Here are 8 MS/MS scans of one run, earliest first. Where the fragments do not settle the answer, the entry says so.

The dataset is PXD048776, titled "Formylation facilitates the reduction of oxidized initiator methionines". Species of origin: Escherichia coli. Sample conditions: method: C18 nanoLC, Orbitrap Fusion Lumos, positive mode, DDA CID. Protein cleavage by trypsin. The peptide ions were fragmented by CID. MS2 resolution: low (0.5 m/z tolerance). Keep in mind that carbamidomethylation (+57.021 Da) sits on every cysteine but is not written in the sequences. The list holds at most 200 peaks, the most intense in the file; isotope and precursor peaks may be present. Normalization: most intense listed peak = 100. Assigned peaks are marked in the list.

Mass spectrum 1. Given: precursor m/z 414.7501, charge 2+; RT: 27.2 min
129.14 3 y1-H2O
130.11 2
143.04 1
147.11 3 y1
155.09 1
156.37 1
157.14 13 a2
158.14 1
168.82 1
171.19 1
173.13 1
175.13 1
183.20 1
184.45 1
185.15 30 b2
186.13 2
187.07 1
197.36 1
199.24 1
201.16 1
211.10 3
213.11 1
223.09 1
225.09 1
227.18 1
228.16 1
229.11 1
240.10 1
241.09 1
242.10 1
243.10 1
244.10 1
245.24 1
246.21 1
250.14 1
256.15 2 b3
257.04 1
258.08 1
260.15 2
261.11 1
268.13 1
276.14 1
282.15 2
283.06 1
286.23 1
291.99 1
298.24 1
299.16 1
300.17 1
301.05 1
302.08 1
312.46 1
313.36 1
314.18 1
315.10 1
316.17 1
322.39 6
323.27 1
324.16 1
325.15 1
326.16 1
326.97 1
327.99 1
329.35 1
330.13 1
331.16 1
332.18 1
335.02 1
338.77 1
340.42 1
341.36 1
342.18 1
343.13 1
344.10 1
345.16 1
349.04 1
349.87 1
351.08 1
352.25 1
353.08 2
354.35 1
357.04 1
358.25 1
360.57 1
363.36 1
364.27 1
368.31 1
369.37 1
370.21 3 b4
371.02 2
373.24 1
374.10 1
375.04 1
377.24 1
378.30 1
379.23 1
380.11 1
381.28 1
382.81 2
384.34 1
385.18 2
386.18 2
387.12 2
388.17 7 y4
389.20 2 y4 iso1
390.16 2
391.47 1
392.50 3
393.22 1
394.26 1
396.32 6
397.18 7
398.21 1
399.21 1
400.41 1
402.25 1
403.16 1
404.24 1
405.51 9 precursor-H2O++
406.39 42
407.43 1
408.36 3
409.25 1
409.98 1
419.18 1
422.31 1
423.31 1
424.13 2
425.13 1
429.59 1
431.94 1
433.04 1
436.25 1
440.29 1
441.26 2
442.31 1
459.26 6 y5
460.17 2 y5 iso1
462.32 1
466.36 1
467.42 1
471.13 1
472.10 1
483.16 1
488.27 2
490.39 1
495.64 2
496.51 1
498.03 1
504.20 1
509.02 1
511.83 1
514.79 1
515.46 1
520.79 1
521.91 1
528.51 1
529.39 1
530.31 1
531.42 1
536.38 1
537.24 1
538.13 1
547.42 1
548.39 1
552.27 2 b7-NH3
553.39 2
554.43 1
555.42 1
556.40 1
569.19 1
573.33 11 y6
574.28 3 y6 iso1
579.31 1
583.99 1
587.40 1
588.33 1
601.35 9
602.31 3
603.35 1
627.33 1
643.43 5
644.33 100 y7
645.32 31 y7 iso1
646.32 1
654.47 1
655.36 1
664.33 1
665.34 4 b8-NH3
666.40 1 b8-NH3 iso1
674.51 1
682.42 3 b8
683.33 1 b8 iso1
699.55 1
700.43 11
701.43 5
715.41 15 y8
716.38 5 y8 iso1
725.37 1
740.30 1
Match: LAANAGALK
Estimated confidence: high, 99%
Lower-ranked matches: none
Mods: none; Calculated monoisotopic mass: 827.4865 Da; Bonds covered: 6 of 8; Protein match: PTS system galactitol-specific EIIC component (gatC, P69832); Termini: one end was not made by the enzyme; Residues whose order the peaks leave open: G6-L8

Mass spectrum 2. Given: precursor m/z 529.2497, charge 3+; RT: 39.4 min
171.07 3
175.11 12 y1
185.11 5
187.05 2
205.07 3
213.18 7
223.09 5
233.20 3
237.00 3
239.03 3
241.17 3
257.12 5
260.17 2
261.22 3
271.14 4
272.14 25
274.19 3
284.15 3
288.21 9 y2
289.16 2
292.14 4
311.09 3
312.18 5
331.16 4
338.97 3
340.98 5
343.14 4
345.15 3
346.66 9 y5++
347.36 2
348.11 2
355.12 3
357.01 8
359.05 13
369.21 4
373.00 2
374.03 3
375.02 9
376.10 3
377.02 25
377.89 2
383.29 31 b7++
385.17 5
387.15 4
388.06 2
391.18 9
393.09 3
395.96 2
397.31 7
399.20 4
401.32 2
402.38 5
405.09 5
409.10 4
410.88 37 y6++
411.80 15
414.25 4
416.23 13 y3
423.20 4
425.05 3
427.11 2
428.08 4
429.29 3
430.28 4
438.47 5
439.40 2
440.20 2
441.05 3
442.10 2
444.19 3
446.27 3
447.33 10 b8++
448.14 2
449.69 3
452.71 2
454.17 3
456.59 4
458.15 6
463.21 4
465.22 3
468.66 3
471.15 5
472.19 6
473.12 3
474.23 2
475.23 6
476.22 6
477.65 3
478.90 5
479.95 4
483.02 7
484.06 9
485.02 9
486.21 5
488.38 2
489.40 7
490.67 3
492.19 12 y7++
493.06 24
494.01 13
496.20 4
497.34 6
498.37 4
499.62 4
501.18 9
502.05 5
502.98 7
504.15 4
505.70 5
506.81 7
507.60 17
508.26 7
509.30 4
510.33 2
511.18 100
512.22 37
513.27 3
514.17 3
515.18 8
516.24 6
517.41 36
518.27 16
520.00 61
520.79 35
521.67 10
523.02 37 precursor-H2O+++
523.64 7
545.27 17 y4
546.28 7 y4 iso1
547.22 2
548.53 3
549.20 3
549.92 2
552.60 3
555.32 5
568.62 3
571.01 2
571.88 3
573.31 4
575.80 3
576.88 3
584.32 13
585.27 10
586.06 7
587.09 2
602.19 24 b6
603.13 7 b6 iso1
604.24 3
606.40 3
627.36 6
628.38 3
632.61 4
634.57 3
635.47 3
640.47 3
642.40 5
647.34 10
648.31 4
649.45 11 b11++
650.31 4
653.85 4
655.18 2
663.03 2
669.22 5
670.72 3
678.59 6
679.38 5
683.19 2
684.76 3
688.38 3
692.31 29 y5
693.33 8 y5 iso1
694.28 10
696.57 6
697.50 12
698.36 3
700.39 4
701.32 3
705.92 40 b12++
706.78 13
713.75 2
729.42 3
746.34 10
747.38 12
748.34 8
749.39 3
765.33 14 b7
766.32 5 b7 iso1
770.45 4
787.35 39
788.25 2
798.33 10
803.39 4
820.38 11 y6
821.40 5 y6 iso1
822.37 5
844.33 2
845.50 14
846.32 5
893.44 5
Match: QTSGDLYQM(+15.99)EQIR at M+1
Estimated confidence: high, 99%
Lower-ranked matches: none
Mods: oxidation on M9; Calculated monoisotopic mass: 1583.7250 Da; Bonds covered: 7 of 12; Protein match: N-acetylneuraminate lyase (nanA, P0A6L5); Residues whose order the peaks leave open: Q1-L6

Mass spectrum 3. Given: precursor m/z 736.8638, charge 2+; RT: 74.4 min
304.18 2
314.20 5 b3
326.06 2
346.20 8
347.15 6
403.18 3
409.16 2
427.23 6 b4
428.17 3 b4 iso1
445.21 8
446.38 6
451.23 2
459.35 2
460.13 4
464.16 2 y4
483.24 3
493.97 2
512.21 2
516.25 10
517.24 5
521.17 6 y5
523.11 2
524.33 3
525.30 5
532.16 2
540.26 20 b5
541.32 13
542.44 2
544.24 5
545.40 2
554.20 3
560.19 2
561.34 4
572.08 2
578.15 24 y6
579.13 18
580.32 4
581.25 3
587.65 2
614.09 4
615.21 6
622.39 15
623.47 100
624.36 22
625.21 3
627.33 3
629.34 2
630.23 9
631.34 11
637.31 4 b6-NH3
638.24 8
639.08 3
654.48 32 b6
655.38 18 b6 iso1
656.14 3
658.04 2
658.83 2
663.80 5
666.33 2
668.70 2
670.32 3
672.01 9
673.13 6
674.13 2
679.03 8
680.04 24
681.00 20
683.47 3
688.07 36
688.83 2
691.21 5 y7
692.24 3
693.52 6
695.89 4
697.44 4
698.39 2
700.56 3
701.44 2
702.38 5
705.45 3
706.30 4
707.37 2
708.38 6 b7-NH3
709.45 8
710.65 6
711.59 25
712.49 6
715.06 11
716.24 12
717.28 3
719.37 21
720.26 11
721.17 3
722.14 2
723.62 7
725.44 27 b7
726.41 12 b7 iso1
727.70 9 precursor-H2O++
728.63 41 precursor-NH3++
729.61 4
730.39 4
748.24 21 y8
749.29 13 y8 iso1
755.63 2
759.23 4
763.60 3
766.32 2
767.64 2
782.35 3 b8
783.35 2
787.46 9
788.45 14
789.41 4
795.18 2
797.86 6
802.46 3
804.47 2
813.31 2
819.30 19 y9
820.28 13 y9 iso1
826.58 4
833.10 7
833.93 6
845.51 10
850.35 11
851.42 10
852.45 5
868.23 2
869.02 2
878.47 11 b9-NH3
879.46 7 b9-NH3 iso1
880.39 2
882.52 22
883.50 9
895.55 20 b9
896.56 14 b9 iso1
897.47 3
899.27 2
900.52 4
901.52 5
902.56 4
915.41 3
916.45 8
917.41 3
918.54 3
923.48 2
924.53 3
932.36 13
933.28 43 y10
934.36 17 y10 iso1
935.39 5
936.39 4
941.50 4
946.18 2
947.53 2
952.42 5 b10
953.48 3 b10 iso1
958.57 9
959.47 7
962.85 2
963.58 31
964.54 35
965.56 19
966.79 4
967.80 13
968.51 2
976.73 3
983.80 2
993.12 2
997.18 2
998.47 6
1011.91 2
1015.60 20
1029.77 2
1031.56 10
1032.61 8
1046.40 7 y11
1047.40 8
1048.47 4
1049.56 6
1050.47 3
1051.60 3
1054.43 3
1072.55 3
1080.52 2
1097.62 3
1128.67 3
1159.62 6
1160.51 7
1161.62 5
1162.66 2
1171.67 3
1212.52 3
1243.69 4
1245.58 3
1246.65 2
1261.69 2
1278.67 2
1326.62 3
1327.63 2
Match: LAELLNAGLGGSDNE
Estimated confidence: high, 99%
Lower-ranked matches: none
Mods: none; Calculated monoisotopic mass: 1471.7155 Da; Bonds covered: 9 of 14; Protein match: DNA-directed RNA polymerase subunit beta' (rpoC, P0A8T8); Termini: one end was not made by the enzyme; Residues whose order the peaks leave open: L1-E3, S12-E15

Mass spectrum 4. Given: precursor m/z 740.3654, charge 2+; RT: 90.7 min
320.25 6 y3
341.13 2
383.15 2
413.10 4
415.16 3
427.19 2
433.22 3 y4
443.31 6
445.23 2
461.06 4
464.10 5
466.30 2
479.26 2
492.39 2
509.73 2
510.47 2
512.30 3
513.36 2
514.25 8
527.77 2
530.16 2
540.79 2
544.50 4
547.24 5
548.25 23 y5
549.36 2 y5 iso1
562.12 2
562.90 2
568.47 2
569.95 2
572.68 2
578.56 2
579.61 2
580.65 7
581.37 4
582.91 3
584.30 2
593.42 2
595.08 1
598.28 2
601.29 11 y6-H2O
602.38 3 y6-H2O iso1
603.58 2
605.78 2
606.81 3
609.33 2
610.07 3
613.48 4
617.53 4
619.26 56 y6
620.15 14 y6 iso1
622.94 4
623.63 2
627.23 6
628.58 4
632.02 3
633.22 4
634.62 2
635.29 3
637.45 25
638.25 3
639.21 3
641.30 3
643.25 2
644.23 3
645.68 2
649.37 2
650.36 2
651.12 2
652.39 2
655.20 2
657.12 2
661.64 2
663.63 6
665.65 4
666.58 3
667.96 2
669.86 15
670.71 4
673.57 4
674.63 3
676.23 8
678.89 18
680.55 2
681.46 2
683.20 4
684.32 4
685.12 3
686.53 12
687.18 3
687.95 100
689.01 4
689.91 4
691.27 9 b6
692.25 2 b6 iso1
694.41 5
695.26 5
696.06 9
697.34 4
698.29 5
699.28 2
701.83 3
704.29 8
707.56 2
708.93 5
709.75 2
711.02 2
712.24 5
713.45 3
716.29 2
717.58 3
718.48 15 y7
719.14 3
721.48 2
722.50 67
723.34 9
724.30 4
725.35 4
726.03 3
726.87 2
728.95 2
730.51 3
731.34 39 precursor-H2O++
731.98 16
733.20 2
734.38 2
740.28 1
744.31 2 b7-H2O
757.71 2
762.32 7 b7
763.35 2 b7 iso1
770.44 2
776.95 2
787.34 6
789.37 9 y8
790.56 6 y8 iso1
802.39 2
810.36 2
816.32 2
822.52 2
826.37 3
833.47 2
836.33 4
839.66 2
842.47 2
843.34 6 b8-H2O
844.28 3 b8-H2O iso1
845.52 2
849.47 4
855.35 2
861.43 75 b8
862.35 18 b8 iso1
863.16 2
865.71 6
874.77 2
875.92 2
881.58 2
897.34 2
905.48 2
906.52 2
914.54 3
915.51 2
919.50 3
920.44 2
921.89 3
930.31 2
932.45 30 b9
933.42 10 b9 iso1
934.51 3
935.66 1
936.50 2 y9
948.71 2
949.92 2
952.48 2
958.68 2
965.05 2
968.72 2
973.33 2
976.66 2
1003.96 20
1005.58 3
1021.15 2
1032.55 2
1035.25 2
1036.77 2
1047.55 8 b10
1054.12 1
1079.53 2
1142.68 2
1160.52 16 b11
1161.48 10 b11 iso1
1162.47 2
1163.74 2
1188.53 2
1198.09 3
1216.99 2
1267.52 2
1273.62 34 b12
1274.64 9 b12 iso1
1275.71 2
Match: VLDDTM(+15.99)AVADILTS
Estimated confidence: high, 99%
Lower-ranked matches: none
Mods: oxidation on M6; Calculated monoisotopic mass: 1478.7174 Da; Bonds covered: 8 of 13; Protein match: Adenylosuccinate synthetase (purA, P0A7D6); Termini: one end was not made by the enzyme; Residues whose order the peaks leave open: V1-T5, T13-S14

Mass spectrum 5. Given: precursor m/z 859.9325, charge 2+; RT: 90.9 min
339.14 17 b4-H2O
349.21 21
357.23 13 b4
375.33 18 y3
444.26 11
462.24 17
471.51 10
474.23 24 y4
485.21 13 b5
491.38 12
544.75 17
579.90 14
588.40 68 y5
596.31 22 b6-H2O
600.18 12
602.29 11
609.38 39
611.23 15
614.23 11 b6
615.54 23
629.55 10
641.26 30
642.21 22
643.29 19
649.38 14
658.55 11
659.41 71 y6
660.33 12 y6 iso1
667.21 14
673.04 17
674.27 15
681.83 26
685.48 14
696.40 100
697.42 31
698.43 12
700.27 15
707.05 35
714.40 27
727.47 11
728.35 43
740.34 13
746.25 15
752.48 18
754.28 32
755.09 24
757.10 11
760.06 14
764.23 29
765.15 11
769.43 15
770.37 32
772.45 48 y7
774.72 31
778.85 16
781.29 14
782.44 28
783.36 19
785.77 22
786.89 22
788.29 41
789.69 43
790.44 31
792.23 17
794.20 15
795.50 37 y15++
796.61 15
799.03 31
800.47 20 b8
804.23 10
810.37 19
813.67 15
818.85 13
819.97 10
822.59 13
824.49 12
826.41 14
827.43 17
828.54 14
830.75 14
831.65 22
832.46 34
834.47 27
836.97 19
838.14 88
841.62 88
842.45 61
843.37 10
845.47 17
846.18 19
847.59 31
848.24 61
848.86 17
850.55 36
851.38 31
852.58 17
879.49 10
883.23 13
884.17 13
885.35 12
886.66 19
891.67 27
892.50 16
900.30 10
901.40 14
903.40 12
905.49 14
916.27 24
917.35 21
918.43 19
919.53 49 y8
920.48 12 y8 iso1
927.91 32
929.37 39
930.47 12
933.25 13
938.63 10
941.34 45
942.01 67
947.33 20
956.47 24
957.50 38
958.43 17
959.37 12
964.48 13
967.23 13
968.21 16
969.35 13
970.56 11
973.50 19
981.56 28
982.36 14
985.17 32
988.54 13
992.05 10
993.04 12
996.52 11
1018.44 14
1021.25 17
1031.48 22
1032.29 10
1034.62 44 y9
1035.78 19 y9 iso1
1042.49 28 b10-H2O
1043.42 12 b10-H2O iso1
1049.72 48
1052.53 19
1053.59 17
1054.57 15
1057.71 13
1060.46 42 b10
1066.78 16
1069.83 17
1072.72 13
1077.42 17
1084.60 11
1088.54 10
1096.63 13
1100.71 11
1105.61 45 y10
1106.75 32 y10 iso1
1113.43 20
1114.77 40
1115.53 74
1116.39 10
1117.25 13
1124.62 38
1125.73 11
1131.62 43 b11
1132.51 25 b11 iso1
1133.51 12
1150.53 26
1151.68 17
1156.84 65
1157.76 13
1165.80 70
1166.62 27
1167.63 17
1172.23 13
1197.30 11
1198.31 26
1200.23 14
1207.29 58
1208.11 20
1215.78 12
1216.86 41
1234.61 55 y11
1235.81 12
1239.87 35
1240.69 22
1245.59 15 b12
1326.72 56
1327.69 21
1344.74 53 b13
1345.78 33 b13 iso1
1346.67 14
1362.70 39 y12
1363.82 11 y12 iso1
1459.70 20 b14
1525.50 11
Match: EAGVQEADFLANVDKL
Estimated confidence: high, 99%
Lower-ranked matches: none
Mods: none; Calculated monoisotopic mass: 1717.8523 Da; Bonds covered: 12 of 15; Protein match: Bifunctional aldehyde-alcohol dehydrogenase AdhE (adhE, P0A9Q8); Termini: one end was not made by the enzyme; Residues whose order the peaks leave open: A2-V4, K15-L16

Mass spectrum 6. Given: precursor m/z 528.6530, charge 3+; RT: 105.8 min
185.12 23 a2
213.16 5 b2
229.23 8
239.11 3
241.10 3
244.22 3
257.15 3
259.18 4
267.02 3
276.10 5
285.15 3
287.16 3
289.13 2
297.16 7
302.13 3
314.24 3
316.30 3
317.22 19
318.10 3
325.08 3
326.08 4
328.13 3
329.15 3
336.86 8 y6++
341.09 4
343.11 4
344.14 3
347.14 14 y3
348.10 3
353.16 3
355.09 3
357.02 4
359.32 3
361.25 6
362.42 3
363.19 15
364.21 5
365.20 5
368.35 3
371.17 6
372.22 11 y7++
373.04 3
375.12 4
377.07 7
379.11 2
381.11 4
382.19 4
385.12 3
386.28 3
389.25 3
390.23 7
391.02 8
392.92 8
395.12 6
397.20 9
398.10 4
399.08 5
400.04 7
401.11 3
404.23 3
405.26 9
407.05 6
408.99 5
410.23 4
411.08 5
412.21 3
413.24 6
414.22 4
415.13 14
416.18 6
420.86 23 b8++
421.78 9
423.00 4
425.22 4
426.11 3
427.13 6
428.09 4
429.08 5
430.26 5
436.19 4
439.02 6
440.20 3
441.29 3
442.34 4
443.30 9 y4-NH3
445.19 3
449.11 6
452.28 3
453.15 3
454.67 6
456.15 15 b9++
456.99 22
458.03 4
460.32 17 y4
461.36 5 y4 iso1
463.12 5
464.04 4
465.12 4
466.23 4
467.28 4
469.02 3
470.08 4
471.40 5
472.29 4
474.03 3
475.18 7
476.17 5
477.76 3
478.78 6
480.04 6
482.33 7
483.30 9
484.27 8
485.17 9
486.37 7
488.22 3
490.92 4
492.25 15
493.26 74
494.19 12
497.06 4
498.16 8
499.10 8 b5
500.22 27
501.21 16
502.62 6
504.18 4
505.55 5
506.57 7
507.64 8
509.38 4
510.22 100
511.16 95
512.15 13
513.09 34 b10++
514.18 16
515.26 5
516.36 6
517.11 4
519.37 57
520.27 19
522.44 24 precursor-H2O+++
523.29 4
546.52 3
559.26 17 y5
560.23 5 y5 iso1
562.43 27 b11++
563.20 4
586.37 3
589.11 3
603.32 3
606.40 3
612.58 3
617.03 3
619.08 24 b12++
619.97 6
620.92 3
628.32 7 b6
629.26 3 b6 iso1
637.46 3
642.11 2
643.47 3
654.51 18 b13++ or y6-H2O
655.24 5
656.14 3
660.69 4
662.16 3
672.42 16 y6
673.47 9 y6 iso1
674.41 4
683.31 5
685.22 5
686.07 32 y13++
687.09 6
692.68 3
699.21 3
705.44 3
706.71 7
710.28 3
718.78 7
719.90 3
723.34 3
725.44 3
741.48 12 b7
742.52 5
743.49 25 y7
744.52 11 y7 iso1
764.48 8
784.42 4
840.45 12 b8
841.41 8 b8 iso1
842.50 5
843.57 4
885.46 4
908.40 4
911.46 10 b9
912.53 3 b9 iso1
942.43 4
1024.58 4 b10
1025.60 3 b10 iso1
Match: VIGTQELVAIVLAEK at M+1
Estimated confidence: high, 99%
Lower-ranked matches: none
Mods: none; Calculated monoisotopic mass: 1581.9342 Da; Bonds covered: 9 of 14; Protein match: Altronate oxidoreductase (uxaB, P0A6L8); Residues whose order the peaks leave open: V1-I2, G3-Q5, A13-K15

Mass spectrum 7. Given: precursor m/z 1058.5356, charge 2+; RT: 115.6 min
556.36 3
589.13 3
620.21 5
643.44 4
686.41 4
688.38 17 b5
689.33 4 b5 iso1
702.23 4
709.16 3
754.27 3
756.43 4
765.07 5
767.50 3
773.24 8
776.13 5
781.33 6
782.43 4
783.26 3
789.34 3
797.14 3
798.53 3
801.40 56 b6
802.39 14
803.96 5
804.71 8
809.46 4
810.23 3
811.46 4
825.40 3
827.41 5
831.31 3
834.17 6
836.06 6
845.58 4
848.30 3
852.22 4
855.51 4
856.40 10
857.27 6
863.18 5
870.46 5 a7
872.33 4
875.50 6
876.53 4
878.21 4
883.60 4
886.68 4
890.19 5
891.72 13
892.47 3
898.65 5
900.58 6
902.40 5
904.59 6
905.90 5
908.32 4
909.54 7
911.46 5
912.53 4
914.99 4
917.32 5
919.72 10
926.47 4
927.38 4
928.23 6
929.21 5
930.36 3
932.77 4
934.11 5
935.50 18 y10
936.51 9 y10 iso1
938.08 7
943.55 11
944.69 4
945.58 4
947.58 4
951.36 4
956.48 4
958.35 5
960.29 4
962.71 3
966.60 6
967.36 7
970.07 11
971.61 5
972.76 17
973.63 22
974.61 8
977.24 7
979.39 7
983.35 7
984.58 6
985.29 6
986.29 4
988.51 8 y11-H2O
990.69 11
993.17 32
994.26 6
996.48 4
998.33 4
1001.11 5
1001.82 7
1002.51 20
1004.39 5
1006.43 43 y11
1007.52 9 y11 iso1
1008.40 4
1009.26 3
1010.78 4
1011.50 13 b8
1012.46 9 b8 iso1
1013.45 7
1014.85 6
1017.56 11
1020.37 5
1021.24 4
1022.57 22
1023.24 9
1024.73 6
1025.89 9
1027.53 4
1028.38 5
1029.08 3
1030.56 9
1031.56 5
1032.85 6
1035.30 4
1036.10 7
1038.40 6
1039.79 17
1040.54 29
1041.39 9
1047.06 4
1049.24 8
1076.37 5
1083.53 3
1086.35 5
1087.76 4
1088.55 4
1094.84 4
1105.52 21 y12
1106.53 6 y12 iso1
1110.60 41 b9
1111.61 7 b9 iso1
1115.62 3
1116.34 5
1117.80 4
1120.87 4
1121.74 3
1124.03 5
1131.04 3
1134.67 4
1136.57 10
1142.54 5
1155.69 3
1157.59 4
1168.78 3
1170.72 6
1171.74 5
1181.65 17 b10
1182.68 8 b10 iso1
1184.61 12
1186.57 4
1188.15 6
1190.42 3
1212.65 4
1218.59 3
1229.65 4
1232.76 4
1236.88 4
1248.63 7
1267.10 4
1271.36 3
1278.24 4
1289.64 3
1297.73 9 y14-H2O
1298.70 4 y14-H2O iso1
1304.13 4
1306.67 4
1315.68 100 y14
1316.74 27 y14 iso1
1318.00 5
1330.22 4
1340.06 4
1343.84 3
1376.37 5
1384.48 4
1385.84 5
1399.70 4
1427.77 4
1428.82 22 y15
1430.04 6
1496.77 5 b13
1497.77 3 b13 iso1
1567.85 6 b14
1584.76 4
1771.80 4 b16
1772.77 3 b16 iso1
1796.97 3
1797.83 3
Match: YVDYFLPIVADAEAGFGGVL
Estimated confidence: fairly high, 90%
Lower-ranked matches: none
Mods: none; Calculated monoisotopic mass: 2115.0565 Da; Bonds covered: 8 of 19; Protein match: Isocitrate lyase (aceA, P0A9G6); Termini: one end was not made by the enzyme; Residues whose order the peaks leave open: Y1-F5, P7-I8, D11-E13, G15-F16, G17-L20

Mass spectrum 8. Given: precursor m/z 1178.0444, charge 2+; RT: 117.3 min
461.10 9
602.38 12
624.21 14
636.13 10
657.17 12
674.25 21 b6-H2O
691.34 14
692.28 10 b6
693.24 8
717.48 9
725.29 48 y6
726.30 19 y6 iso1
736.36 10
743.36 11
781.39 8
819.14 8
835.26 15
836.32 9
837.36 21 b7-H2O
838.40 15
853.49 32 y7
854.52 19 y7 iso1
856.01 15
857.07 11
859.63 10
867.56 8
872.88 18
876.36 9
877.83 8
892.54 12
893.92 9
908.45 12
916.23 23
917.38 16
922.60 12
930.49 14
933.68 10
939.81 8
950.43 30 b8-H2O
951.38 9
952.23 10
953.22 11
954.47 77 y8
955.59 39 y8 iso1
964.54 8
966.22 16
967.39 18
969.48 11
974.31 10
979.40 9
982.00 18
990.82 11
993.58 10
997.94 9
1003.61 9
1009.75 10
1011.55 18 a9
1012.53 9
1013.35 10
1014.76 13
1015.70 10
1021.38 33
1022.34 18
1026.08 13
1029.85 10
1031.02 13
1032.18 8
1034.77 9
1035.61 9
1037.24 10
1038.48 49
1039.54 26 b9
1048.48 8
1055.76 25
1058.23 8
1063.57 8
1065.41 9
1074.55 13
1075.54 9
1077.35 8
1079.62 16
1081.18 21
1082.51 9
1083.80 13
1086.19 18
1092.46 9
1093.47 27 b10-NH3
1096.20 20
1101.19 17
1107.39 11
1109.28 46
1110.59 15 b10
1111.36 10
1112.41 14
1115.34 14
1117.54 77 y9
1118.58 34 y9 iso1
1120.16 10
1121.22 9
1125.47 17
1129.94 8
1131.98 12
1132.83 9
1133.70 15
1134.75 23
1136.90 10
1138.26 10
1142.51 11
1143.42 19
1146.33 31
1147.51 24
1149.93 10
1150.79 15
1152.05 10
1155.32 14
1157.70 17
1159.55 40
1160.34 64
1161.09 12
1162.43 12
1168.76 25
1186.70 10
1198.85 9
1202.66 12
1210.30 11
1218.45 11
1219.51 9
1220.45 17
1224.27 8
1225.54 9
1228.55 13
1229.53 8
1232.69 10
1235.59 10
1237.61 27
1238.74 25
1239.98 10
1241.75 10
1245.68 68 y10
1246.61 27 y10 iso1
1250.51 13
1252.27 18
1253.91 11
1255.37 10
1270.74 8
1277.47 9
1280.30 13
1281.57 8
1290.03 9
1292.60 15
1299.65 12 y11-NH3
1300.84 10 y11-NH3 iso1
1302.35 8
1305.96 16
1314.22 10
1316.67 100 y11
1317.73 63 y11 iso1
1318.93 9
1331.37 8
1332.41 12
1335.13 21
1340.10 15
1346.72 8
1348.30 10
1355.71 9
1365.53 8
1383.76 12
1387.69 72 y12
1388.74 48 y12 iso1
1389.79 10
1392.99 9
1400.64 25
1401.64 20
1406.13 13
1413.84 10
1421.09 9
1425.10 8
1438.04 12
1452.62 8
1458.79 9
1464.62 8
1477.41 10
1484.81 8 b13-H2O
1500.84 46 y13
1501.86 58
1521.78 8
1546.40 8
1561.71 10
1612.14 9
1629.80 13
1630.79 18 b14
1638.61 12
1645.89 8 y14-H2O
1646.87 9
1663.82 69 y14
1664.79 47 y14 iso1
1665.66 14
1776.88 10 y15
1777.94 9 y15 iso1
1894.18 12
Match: YDANN(+0.98)IYLAAQYTQTYNATR
Estimated confidence: very low, 30%
Lower-ranked matches: YDAN(+0.98)NIYLAAQYTQTYNATR, very low, 25%; YDANNIYLAAQYTQTYNATR at M+1, very low, 25%; YDANNIYLAAQ(+0.98)YTQTYNATR, very low, 5%
Protein match: Outer membrane porin C (ompC, Q8XE41)